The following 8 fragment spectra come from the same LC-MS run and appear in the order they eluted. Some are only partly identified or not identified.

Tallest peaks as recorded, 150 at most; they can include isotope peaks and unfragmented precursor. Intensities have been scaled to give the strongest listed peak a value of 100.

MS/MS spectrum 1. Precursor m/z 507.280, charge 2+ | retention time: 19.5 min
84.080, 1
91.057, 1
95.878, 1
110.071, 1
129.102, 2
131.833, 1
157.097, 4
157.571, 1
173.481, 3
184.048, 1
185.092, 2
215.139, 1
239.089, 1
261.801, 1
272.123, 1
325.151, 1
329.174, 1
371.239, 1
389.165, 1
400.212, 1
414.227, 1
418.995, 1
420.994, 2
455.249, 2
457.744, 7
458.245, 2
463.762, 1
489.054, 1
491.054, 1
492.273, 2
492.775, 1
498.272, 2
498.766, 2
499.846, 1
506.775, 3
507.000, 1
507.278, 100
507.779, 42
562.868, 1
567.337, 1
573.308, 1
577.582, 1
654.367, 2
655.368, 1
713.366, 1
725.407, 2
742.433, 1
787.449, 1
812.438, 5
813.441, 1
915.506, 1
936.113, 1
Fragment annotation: none
Top candidate: unknown

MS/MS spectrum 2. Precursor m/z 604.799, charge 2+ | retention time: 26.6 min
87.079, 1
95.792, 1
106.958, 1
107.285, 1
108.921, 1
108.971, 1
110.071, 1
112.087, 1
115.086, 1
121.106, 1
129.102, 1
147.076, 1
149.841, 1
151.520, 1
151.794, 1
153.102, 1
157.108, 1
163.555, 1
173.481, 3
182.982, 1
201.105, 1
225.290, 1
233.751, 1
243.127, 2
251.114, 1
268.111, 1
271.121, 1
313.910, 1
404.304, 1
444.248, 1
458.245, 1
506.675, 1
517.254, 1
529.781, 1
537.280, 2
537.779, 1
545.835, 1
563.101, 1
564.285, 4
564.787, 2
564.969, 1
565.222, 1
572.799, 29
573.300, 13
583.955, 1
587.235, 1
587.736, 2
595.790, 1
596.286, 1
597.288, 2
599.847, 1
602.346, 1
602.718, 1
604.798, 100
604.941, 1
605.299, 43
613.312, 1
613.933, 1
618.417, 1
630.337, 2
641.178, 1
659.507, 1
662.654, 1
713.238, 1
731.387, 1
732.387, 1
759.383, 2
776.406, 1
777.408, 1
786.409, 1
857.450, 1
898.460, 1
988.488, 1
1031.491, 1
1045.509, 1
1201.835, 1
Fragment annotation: none
Top candidate: no confident match

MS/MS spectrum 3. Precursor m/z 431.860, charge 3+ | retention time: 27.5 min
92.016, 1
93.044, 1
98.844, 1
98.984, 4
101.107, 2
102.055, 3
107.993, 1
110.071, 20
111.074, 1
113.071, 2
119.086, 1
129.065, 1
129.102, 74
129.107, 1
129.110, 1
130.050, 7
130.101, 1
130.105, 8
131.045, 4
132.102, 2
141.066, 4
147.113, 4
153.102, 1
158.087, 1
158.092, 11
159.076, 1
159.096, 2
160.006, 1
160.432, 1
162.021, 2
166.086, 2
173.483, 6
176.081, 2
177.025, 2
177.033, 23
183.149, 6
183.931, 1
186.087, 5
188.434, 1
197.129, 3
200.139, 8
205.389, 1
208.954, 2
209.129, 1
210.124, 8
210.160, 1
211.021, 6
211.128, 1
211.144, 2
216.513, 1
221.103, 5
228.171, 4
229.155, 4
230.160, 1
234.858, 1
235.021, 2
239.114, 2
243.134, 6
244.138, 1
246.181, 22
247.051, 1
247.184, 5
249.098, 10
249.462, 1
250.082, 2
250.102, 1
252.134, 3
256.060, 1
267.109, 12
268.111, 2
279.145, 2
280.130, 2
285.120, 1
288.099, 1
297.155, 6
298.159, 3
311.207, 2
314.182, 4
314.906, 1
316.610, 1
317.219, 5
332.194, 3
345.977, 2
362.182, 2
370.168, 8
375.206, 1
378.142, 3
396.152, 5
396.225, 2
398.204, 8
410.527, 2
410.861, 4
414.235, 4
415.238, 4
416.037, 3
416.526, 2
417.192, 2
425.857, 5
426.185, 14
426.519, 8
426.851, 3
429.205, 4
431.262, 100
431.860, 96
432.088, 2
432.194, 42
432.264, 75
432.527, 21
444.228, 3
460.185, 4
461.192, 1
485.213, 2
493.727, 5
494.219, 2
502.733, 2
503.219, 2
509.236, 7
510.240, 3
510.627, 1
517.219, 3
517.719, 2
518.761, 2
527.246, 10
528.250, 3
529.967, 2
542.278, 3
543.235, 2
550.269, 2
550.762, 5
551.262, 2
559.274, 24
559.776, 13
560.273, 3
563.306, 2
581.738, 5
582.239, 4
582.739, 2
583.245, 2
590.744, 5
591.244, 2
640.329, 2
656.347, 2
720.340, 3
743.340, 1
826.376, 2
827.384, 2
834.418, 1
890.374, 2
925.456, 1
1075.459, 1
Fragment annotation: none
Top candidate: none found

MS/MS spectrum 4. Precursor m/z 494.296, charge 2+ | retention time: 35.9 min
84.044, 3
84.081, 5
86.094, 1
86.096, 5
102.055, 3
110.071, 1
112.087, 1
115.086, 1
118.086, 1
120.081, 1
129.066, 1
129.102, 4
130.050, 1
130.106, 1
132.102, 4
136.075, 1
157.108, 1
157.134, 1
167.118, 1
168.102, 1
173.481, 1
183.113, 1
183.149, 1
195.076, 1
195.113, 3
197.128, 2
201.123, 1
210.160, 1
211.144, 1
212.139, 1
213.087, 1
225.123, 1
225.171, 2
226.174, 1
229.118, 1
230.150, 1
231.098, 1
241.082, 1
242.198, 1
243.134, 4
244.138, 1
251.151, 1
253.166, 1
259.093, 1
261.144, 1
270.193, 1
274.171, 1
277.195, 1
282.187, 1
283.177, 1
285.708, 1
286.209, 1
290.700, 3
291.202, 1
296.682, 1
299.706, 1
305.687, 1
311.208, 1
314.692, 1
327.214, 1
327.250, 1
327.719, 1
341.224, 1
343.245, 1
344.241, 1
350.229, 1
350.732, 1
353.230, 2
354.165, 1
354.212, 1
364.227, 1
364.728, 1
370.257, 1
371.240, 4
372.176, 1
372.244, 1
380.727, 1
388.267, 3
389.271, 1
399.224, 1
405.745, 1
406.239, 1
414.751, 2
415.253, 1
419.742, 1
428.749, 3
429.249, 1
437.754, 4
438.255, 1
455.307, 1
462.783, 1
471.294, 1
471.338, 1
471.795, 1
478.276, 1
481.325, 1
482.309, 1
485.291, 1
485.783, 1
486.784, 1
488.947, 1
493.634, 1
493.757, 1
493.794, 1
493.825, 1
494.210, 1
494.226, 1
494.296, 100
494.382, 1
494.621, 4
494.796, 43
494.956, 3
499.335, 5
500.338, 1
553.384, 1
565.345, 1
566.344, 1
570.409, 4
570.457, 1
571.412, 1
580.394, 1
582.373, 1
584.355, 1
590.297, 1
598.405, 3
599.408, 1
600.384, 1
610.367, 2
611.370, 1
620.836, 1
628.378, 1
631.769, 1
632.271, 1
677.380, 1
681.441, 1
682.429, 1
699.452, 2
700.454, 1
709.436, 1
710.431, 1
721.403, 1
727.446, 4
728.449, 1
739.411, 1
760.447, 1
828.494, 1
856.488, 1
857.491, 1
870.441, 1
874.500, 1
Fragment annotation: 132.102 -> y(1) +L; 261.144 -> y(2) +E; 270.193 -> b(2) +RL; 371.240 -> b(3) +T; 499.335 -> b(4) +K; 598.405 -> b(5) +V; 299.706 -> b(5)++; 727.446 -> b(6) +E; 364.227 -> b(6)++; 856.488 -> b(7) +E; 428.749 -> b(7)++; 243.134 -> y(2)-H2O; 372.176 -> y(3)-H2O; 253.166 -> b(2)-NH3; 353.230 -> b(3)-H2O; 354.212 -> b(3)-NH3; 481.325 -> b(4)-H2O; 482.309 -> b(4)-NH3; 580.394 -> b(5)-H2O; 290.700 -> b(5)-H2O++; 709.436 -> b(6)-H2O; 419.742 -> b(7)-H2O++; 242.198 -> a(2); 343.245 -> a(3); 471.338 -> a(4); 570.409 -> a(5); 699.452 -> a(6); 828.494 -> a(7); 485.291 -> precursor-H2O++; 485.783 -> precursor-NH3++; 494.296 -> precursor++; 201.123 -> int VE-CO; 212.139 -> int TK-H2O; 229.118 -> int VE; 230.150 -> int TK; 231.098 -> int EE-CO; 241.082 -> int EE-H2O; 259.093 -> int EE; 84.044 -> immonium E-H2O; 84.081 -> immonium K-NH3; 86.096 -> immonium L/I; 102.055 -> immonium E; 112.087 -> immonium R-NH3; 244.138 -> y(2)-H2O isotope; 291.202 -> b(5)-H2O++ isotope; 364.728 -> b(6)++ isotope; 372.244 -> b(3) isotope; 429.249 -> b(7)++ isotope; 494.796 -> precursor++ isotope; 500.338 -> b(4) isotope; 571.412 -> a(5) isotope; 599.408 -> b(5) isotope; 700.454 -> a(6) isotope; 728.449 -> b(6) isotope; 857.491 -> b(7) isotope
Top candidate: RLTKVEEL, fairly high, 90%
Monoisotopic mass: 986.5760 Da | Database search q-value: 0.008 | From protein: E3 ubiquitin-protein ligase UHRF1 (UHRF1, Q96T88) | Species: Homo sapiens | Residues whose order the peaks leave open: R1-L2

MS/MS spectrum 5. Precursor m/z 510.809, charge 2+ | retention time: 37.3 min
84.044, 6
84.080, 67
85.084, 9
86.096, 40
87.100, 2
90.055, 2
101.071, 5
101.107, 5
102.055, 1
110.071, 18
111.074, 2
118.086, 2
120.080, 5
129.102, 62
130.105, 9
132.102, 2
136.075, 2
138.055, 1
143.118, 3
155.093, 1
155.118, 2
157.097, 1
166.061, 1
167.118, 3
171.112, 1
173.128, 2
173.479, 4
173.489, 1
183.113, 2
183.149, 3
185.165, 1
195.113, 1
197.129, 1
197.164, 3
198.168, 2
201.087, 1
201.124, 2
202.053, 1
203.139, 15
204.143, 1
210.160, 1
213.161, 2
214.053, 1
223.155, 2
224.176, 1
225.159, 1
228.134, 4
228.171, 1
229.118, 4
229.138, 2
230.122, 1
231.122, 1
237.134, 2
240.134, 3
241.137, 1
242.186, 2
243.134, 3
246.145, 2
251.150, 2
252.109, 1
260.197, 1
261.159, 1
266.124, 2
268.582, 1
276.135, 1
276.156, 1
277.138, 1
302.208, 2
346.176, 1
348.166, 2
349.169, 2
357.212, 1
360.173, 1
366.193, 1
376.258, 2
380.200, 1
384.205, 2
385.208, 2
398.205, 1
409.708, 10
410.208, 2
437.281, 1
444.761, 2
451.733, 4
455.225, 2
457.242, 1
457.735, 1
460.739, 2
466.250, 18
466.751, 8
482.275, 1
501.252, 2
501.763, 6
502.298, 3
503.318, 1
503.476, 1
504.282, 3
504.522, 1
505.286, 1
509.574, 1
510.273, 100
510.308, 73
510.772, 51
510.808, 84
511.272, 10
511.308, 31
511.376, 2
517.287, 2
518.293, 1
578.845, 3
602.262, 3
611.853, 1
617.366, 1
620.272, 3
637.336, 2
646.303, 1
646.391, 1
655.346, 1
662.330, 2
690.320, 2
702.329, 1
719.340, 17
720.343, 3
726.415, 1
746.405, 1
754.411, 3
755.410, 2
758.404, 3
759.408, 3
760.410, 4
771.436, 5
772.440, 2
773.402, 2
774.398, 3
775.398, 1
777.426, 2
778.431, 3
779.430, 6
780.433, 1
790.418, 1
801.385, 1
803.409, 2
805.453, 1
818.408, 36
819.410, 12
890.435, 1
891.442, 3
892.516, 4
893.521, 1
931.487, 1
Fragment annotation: 118.086 -> y(1) +V; 302.208 -> y(3) +LA; 779.430 -> y(7); 892.516 -> y(8) +L; 242.186 -> b(2) +KL; 357.212 -> b(3) +D; 504.282 -> b(4) +F; 171.112 -> y(2)-H2O; 646.391 -> y(6)-H2O; 224.176 -> b(2)-H2O; 225.159 -> b(2)-NH3; 101.107 -> a(1); 502.298 -> precursor-NH3++; 510.808 -> precursor++; 84.080 -> immonium K-NH3; 86.096 -> immonium L/I; 120.080 -> immonium F; 85.084 -> immonium K-NH3 isotope; 87.100 -> immonium L/I isotope; 505.286 -> b(4) isotope; 511.308 -> precursor++ isotope; 780.433 -> y(7) isotope; 893.521 -> y(8) isotope
Top candidate: KLDFKSLAV, medium, 75%; else other, very low, 25%
Further peaks fit a co-eluting peptide: KM[+15.9949]QDTVVLA, charge 2, m/z 510.77; its peaks: 90.055 -> y(1); 203.139 -> y(2); 276.135 -> b(2); 620.272 -> b(5); 719.340 -> b(6); 818.408 -> b(7); 931.487 -> b(8)

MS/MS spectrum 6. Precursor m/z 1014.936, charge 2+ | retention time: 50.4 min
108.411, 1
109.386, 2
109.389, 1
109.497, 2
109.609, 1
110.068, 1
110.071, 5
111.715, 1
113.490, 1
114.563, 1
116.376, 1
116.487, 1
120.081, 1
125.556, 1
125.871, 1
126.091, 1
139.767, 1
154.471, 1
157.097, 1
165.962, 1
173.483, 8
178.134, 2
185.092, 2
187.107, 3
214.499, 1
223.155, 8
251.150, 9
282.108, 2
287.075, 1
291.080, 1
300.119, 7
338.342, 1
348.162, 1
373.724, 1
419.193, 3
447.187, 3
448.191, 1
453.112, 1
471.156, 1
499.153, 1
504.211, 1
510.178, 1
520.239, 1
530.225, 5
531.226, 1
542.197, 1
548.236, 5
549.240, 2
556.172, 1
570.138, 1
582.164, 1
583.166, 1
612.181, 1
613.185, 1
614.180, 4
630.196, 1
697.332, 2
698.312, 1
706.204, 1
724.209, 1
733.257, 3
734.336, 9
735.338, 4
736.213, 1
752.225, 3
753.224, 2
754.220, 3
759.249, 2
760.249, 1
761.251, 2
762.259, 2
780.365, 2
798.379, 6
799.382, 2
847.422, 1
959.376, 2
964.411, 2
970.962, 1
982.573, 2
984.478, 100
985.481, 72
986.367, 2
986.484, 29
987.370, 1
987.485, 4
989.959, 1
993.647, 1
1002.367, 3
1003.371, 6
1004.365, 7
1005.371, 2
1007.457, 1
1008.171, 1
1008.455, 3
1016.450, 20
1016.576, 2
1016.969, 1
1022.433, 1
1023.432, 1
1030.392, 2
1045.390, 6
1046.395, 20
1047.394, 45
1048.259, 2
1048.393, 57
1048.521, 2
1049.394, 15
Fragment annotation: none
Top candidate: no reliable match

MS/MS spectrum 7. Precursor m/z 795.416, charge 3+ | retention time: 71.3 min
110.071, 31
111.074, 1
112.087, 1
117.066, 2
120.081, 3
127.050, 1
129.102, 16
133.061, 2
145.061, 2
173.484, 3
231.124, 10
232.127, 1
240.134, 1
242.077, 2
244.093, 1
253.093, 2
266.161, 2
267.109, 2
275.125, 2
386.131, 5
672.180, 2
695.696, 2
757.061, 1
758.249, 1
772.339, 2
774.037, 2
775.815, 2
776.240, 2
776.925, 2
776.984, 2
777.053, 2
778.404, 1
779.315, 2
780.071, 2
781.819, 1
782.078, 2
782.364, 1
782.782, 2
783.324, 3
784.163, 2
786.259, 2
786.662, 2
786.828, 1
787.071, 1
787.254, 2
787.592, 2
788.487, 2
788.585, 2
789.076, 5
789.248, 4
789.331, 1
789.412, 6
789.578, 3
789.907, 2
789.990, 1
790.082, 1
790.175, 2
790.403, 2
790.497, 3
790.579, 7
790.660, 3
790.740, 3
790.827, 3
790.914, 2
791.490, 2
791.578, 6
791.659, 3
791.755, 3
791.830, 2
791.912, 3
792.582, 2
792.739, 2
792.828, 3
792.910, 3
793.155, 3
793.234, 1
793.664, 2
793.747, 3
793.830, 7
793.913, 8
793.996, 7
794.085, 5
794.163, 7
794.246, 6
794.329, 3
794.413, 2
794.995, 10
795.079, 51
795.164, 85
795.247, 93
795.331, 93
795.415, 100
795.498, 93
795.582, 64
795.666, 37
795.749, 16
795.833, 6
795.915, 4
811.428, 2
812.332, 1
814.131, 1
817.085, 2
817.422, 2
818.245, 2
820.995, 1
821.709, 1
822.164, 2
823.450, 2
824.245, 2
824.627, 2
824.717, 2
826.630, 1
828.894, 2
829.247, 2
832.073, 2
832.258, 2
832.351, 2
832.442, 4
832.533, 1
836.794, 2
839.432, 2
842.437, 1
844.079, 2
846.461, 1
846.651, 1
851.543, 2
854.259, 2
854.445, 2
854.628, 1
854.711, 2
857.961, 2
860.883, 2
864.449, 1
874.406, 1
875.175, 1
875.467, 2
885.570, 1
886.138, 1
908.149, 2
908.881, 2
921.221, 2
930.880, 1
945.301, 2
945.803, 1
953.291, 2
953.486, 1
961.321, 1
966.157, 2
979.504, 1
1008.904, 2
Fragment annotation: none
Top candidate: unassigned

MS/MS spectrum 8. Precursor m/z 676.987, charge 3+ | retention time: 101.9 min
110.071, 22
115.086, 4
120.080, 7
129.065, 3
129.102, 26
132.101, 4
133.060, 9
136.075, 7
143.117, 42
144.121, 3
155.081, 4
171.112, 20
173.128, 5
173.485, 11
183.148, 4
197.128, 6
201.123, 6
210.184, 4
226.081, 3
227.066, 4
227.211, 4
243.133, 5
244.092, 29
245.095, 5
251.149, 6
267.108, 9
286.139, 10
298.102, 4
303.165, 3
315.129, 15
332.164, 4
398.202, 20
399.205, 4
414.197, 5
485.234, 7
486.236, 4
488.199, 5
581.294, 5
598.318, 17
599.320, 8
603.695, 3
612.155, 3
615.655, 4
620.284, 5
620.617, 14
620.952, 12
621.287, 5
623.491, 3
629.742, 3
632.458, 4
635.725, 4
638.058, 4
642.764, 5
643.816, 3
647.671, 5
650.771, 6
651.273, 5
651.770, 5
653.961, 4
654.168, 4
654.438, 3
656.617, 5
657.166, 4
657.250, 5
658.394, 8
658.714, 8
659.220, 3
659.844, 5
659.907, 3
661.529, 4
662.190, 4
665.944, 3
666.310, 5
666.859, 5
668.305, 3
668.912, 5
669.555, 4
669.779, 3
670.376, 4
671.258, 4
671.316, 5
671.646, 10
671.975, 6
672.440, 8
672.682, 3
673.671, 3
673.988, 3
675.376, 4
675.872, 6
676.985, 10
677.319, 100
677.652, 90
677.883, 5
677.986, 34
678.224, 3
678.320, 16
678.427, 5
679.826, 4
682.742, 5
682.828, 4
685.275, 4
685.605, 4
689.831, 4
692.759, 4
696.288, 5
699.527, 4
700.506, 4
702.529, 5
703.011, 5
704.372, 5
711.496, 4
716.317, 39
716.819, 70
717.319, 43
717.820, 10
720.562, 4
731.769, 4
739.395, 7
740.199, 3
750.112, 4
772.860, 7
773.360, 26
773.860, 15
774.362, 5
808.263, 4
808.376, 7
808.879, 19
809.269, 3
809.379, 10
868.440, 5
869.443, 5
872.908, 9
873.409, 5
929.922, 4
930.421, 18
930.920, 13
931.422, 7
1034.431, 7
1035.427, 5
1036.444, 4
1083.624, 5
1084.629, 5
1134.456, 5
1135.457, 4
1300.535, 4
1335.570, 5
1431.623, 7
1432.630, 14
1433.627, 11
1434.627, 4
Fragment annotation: none
Top candidate: no confident match

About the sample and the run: Sampled organism(s): Homo sapiens. Sample details: run type: fraction series; strain: SK-N-MC expressing HLA-A*02:01; material: cells; health: Ewing sarcoma; treatment: interferon gamma; dose: 100 IU/mL; time: 24 h; extract: HLA class I peptides (bb7.2 immunoprecipitation); fraction: 6. Keep in mind that nobody digested this sample with a protease before measuring it. Setup: Orbitrap Fusion, HCD.